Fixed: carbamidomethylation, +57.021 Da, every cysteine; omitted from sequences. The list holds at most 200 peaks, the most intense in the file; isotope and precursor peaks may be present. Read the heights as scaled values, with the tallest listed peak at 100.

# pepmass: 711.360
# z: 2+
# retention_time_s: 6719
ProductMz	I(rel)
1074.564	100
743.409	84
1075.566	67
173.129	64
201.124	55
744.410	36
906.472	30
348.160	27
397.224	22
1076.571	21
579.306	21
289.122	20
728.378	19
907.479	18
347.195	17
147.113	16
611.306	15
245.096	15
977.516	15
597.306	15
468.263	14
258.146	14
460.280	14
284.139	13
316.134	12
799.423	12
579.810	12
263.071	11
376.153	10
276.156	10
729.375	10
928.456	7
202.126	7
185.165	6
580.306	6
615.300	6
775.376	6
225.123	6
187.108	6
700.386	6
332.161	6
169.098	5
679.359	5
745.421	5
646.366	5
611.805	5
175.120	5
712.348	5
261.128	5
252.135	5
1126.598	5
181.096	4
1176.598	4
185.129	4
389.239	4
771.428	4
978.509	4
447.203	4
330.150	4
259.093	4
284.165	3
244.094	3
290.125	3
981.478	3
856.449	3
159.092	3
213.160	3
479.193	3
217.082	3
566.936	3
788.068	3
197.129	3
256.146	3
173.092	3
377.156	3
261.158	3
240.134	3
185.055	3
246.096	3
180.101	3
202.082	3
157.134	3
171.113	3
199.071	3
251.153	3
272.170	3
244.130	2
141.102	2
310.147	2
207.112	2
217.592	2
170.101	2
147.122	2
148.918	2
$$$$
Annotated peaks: 141.102 [internal PA-28]; 147.113 [y1]; 157.134 [internal LA-28]; 159.092 [imm. W]; 169.098 [internal PA]; 173.129 [a2]; 185.129 [internal LA]; 201.124 [b2]; 202.126 [b2 13C]; 245.096 [internal M[+15.9949]P]; 256.146 [internal PW-28]; 258.146 [y2-18]; 261.128 [internal IM[+15.9949]]; 276.156 [y2]; 284.139 [internal PW]; 316.134 [internal M[+15.9949]PA]; 330.150 [b3-18]; 332.161 [internal PAY]; 347.195 [y3]; 348.160 [b3]; 397.224 [internal PWL]; 447.203 [internal YPW]; 460.280 [y4]; 468.263 [internal PWLA]; 579.306 [y10-64^2+]; 579.810 [y10-64^2+ 13C]; 597.306 [internal PWLAE]; 611.306 [y10^2+]; 611.805 [y10^2+ 13C]; 646.366 [y5]; 679.359 [parent-64^2+]; 728.378 [internal PAYPWL]; 729.375 [internal PAYPWL 13C]; 743.409 [y6]; 744.410 [y6 13C]; 906.472 [y7]; 907.479 [y7 13C]; 977.516 [y8]; 1074.564 [y9]; 1075.566 [y9 13C]; 1076.571 [y9 13C2]
Peptide matches:
1) SIM[+15.9949]PAYPWLAEK [very high]
Mods: oxidation on M3
Cleavages seen: 10 of 11
Protein match: cytochrome-c oxidase (fixN, Q6MK05)
Location: 620-631
Stretches of unproven order: S1-I2

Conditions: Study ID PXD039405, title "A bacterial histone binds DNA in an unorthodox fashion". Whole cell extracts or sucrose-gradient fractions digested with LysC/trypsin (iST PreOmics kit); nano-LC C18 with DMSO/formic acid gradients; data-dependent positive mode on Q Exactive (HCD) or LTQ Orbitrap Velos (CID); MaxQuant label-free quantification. Recorded for this sample: organism: Bdellovibrio bacteriovorus; material: cells; extract: whole cell extract; method: Q Exactive, HCD, 120 min gradient. Proteins were proteolysed with trypsin. The fragmentation method was HCD.